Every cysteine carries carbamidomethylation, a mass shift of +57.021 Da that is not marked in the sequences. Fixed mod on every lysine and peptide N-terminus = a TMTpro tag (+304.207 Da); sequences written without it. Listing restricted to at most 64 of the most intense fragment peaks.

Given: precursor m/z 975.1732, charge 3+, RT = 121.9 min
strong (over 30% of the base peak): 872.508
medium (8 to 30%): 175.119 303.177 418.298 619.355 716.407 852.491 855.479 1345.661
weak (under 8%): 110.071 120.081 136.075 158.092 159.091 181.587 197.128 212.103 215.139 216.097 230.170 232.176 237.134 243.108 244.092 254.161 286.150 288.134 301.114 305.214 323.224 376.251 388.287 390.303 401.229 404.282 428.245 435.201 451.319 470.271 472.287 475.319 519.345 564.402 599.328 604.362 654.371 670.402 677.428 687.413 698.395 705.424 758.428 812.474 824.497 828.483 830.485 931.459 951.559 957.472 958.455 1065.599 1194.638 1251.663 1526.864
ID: LTWFVNEGLVDGWDDPRFPTVR
Confidence: confident, 99%
Could also be: none in contention
Modified residues: only the fixed ones | Elemental formula: C130[13C]7H200N32[15N]2O37 | Calculated monoisotopic mass: 2922.4989 Da | Precursor mass error: -0.4 ppm | Intensity explained: 72% | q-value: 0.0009 | Protein match: Bifunctional glutamate/proline--tRNA ligase (Eprs1, Q8CGC7) | Location: 438-459 | Precursor neutral mass: 2922.498 Da
Assignments: 175.119 y1+, 472.287 y4+, 619.355 y5+, 872.508 y7+, 1345.661 y11+, 418.298 b1+, 519.345 b2+, 705.424 b3+, 852.491 b4+, 951.559 b5+, 1065.599 b6+, 1194.638 b7+, 1251.663 b8+, 158.092 y1-NH3+, 758.428 y6-NH3+, 855.479 y7-NH3+, 428.245 y7-NH3++, 687.413 b3-H2O+, 390.303 a1+, 677.428 a3+, 824.497 a4+, 216.097 internal-NE-CO, 244.092 internal-NE, 254.161 internal-PR, 288.134 internal-TW, 301.114 internal-NEG, 401.229 internal-PRF, 435.201 internal-TWF, 599.328 internal-PRFPT, 698.395 internal-PRFPTV, 120.081 imm F, 159.091 imm W, 305.214 cleaved tag

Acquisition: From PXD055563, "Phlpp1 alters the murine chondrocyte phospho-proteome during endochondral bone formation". Sample organism: Mus musculus. Conditions of this sample: material: chondrocytes; extract: total protein (unenriched); fraction: 02. Proteins were cut into peptides with trypsin. Measurements were performed with Orbitrap Fusion Lumos as the instrument.